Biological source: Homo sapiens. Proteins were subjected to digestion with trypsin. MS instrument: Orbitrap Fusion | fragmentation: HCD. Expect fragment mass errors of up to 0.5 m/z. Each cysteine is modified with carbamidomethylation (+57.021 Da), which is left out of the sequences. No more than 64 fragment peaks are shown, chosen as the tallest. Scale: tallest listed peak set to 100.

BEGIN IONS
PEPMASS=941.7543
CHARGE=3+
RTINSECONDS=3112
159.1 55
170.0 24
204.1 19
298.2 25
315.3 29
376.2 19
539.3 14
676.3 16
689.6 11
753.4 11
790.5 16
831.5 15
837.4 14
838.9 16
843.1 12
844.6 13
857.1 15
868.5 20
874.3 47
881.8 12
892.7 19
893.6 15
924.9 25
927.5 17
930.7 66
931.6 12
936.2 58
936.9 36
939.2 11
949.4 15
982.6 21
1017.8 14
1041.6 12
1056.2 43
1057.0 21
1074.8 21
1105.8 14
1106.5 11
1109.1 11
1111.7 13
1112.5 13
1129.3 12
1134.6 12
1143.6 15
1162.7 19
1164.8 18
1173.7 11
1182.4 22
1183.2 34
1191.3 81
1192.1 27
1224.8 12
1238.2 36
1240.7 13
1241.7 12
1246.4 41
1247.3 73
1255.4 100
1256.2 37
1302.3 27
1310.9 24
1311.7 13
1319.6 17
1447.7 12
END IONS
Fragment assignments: no assignments
Candidates: none found
Precursor neutral mass: 2822.241 Da